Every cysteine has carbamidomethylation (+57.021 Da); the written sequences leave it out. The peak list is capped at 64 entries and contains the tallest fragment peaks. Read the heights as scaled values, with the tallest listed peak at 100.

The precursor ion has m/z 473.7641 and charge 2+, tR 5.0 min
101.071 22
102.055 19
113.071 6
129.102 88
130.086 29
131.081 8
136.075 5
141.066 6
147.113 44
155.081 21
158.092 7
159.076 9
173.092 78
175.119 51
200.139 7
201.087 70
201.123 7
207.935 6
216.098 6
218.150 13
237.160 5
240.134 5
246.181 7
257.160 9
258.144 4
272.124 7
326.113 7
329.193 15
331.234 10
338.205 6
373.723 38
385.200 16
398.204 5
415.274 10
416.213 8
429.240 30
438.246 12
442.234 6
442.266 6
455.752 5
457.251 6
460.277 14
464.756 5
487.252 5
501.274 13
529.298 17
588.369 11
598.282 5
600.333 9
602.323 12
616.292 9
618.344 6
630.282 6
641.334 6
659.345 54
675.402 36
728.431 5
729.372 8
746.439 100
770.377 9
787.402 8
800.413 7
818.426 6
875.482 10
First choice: AEASKEIAK
Confidence: confident, 99%
PTMs: none | Chemical formula: C40H71N11O15 | Theoretical neutral mass: 945.5131 Da | Intensity explained: 67% | Backbone bonds with an ion: 8 of 8 | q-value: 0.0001 | Protein match: Titin (TTN, Q8WZ42) | Position in protein: 33653-33661 | Order not shown by the fragments: none
Labelled peaks:
101.071 22 none
102.055 19 E immonium
113.071 6 none
129.102 88 y1-H2O
130.086 29 y1-NH3
131.081 8 internal AS-CO
136.075 5 none
141.066 6 internal AS-H2O
147.113 44 y1
155.081 21 none
158.092 7 none
159.076 9 internal AS
173.092 78 a2
175.119 51 none
200.139 7 y2-H2O
201.087 70 b2
201.123 7 y2-NH3
207.935 6 none
216.098 6 none
218.150 13 y2
237.160 5 none
240.134 5 internal KE-H2O
246.181 7 none
257.160 9 none
258.144 4 internal KE
272.124 7 b3
326.113 7 none
329.193 15 none
331.234 10 y3
338.205 6 y6^2
373.723 38 y7^2
385.200 16 none
398.204 5 none
415.274 10 none
416.213 8 internal EASK
429.240 30 y8-H2O^2
438.246 12 y8^2
442.234 6 none
442.266 6 y4-H2O
455.752 5 none
457.251 6 none
460.277 14 y4
464.756 5 precursor-H2O^2
487.252 5 b5
501.274 13 none
529.298 17 none
588.369 11 y5
598.282 5 b6-H2O
600.333 9 none
602.323 12 none
616.292 9 b6
618.344 6 none
630.282 6 none
641.334 6 none
659.345 54 none
675.402 36 y6
728.431 5 y7-H2O
729.372 8 b7
746.439 100 y7
770.377 9 none
787.402 8 none
800.413 7 b8
818.426 6 none
875.482 10 y8

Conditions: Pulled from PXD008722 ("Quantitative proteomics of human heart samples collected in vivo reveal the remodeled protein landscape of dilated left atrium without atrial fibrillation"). This sample is of Homo sapiens origin. Sample conditions: material: right atrium biopsy; clinical group: mitral valve regurgitation; fraction: 2. Digested with trypsin. Acquisition: HCD on Q Exactive.